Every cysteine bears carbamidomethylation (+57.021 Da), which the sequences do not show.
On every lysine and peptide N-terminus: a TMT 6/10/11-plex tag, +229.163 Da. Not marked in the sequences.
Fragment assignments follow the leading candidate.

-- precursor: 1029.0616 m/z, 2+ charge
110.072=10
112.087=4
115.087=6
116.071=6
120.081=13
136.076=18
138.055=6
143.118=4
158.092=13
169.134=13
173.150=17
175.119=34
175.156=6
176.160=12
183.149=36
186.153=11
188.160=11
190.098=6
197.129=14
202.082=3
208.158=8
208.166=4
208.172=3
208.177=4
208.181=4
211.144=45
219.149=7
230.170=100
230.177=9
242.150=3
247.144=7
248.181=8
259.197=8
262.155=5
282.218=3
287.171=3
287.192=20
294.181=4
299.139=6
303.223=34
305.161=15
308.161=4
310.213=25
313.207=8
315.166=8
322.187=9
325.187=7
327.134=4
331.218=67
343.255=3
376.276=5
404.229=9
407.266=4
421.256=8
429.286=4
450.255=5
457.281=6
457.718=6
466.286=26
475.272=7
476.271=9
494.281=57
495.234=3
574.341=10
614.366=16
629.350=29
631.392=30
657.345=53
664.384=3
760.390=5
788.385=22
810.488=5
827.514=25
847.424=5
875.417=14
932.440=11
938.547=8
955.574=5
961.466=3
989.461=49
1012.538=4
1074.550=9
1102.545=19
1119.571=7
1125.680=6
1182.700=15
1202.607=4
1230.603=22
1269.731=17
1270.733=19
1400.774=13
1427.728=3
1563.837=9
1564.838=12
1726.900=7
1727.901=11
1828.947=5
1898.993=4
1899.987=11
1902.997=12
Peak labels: imm. R-NH3 112.087, imm. F 120.081, imm. Y 136.076, y1-NH3 158.092, internal-PV-CO 169.134, y1 175.119, internal-PI-CO 183.149, internal-PV 197.129, internal-SGG 202.082, internal-PI 211.144, internal-VF-CO 219.149, cleaved tag 230.170, internal-LQ 242.150, internal-VF 247.144, internal-PVP 294.181, internal-YY-CO 299.139, a1 303.223, y2-NH3 305.161, internal-VPI 310.213, internal-SGGL 315.166, y2 322.187, internal-QPV 325.187, internal-YY 327.134, b1 331.218, y3-NH3 404.229, internal-PVPI 407.266, y3 421.256, internal-PIVF 457.281, a2 466.286, b2-H2O 476.271, b2 494.281, y5-NH3 614.366, a3 629.350, y5 631.392, b3 657.345, a4 760.390, b4 788.385, y7-NH3 810.488, y7 827.514, a5 847.424, b5 875.417, b6 932.440, y8-NH3 938.547, y8 955.574, a7 961.466, b7 989.461, a8 1074.550, b8 1102.545, y10 1125.680, y11 1182.700, a9 1202.607, b9 1230.603, y12 1269.731, y12 iso1 1270.733, y13 1400.774, y14 1563.837, y14 iso1 1564.838, y15 1726.900, y15 iso1 1727.901
Possible sequences: {"TYYMSGGLQPVPIVFR": "99%"}
PTMs: only the fixed ones | Monoisotopic mass: 2056.1019 Da | Mass error: +3.3 ppm | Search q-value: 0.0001 | Taxon: Homo sapiens

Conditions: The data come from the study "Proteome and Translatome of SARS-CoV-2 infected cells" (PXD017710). Sample origin: Homo sapiens. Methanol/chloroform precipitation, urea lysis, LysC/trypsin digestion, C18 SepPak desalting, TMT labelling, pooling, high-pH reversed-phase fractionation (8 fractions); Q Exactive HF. Sample details: run type: fraction series; material: cells; fraction: 8. Digestion was done with trypsin. Measured on Q Exactive HF (HCD).